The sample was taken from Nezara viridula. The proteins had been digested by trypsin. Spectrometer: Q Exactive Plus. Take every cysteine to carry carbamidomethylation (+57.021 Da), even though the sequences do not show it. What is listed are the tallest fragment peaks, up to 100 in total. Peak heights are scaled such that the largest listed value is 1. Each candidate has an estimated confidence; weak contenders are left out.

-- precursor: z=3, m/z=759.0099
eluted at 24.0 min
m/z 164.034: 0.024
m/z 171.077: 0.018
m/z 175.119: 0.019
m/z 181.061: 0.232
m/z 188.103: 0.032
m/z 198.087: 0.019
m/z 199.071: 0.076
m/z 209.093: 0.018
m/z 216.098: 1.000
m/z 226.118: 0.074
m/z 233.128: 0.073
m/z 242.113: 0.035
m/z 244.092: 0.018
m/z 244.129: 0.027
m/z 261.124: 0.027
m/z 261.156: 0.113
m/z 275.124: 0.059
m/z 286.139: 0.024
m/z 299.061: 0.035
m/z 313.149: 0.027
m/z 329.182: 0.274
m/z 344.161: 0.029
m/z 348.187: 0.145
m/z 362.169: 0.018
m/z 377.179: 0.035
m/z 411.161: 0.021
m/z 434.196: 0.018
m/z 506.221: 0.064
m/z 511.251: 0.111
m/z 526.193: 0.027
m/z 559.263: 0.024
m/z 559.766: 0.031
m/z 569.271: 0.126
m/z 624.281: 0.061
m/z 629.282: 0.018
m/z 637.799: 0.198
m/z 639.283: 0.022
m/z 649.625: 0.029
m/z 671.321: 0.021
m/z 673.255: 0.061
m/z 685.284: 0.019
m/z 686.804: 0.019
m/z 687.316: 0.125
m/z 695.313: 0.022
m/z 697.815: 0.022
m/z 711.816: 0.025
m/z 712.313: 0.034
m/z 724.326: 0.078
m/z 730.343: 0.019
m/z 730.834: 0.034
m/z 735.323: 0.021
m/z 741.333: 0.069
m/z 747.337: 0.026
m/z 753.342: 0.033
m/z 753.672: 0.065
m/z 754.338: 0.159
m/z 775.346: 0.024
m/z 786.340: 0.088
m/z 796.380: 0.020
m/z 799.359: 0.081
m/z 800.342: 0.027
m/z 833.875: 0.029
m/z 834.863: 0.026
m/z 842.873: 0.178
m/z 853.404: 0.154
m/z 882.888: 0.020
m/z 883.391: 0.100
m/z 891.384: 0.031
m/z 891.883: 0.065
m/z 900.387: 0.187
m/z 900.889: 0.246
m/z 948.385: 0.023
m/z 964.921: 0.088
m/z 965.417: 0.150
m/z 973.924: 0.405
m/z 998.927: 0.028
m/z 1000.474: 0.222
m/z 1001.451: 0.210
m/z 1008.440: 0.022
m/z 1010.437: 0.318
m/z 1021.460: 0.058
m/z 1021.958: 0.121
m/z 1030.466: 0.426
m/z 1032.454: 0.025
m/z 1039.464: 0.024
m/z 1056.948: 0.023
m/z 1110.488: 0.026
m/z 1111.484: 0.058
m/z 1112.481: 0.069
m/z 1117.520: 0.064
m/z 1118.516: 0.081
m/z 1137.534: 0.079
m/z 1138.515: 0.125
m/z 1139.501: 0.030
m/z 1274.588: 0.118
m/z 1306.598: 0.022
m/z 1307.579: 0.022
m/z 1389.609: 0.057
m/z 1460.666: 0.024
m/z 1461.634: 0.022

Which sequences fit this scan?
SQLFDSHADHHFVNEYSNK
Estimated confidence: confident

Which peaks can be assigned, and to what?
a2	188.103
b2-18	198.087
b2-17	199.071
b2	216.098
internal NE	244.092
y2-17	244.129
y2	261.156
internal HH	275.124
b3	329.182
y3	348.187
internal DSHA	411.161
internal VNEY	506.221
y4	511.251
y9^2+	569.271
y10^2+	637.799
y11-17^2+	686.804
y17^3+	687.316
y11^2+	695.313
b12^2+	711.816
b12^2+ 13C	712.313
y12^2+	730.834
prec-17^3+	753.342
prec-17^3+ 13C	753.672
y6	754.338
y13^2+	799.359
y14-18^2+	833.875
y14^2+	842.873
y7	853.404
b15^2+	882.888
y15-18^2+	891.384
y15-17^2+	891.883
y15^2+	900.387
y15^2+ 13C	900.889
y16-18^2+	964.921
y16-17^2+	965.417
y16^2+	973.924
b17-18^2+	998.927
y8	1000.474
y17-18^2+	1021.460
y17-17^2+	1021.958
y17^2+	1030.466
y9	1137.534
y10	1274.588
y11	1389.609
y12	1460.666